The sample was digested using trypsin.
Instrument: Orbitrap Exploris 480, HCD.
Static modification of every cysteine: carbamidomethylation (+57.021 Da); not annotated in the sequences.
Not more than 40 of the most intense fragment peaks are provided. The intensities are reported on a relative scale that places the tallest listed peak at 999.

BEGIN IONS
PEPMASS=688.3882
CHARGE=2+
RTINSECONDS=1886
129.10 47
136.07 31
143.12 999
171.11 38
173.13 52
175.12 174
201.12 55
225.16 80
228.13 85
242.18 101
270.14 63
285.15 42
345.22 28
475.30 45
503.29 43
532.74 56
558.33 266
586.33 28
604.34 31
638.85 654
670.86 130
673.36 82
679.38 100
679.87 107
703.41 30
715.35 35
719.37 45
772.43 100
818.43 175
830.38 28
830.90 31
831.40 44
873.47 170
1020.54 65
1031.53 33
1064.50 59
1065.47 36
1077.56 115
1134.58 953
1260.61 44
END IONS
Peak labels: 175.12 -> y1 +R, 345.22 -> y3 +GI, 558.33 -> y5 +VN, 673.36 -> y6 +D, 772.43 -> y7 +V, 873.47 -> y8 +T, 1020.54 -> y9 +F, 1077.56 -> y10 +G, 1134.58 -> y11 +G, 638.85 -> y12++ +K[+14.0157], 242.18 -> b2 +VK[+14.0157], 503.29 -> b5 +GGF, 604.34 -> b6 +T, 703.41 -> b7 +V, 818.43 -> b8 +D, 1031.53 -> b10 +VN, 225.16 -> b2-NH3, 586.33 -> b6-H2O, 475.30 -> a5, 679.38 -> parent-H2O++, 679.87 -> parent-NH3++, 143.12 -> int GI-CO, 171.11 -> int GI, 173.13 -> int TV-CO, 201.12 -> int TV, 285.15 -> int NGI
Putative IDs:
1. VK[+14.0157]GGFTVDVNGIR (good, 90%)
Elemental formula: C61H102N18O18; Precursor mass error: -0.1 ppm; Bonds covered: 10 of 12; Measured neutral mass: 1374.762 Da; Order not shown by the fragments: V9-N10, G11-I12